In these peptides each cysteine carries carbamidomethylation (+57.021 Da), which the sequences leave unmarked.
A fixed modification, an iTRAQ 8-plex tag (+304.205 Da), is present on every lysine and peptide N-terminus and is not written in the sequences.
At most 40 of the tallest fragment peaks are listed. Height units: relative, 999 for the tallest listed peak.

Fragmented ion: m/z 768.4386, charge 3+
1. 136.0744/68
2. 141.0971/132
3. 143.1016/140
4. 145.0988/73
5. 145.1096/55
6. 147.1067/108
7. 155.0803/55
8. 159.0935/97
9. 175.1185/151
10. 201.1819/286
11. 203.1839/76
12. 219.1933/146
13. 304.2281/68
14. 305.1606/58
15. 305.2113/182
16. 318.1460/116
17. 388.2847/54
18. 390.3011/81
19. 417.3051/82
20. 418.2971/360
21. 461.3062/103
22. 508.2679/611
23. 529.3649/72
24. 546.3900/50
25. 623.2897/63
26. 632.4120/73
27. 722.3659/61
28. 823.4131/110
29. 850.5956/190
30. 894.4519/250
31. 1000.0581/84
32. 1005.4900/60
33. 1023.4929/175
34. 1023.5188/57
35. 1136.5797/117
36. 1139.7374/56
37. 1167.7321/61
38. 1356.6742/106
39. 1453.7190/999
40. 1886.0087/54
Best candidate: LKPGYLEATVDWFR
Estimated probability: 0.99
Elemental formula: C95[13C]14H167N25[15N]2O27; Monoisotopic mass: 2302.2935 Da; Mass error: +0.2 ppm; Matched intensity: 72%; Bond coverage: 11 of 13; Source protein: Inorganic pyrophosphatase (Ppa1, Q9D819)
Fragment annotation: immonium Y (136.0744) | internal-PG (155.0803) | immonium W (159.0935) | y1 (175.1185) | y2-NH3 (305.1606) | whole tag (305.2113) | internal-PGY (318.1460) | a1 (390.3011) | b1 (418.2971) | y3 (508.2679) | y4 (623.2897) | b6-NH3^2 (632.4120) | y5 (722.3659) | y6 (823.4131) | b2 (850.5956) | y7 (894.4519) | y8-H2O (1005.4900) | y8 (1023.4929) | y9 (1136.5797) | a5 (1139.7374) | b5 (1167.7321) | y11 (1356.6742) | y12 (1453.7190) | y13 (1886.0087)

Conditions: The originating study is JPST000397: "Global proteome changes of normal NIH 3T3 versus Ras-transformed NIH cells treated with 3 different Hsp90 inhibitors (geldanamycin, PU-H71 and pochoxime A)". The analysed material came from Mus musculus. Sample conditions: material: cultured fibroblast cells; time: 24 h treatment; medium: DMEM with 10% fetal bovine serum; mixed in run: normal NIH-3T3 and Ras-transformed NIH-3T3 cells treated with vehicle (DMSO), geldanamycin, PU-H71 or pochoxime A. Enzyme: trypsin. These spectra were measured on TripleTOF 5600.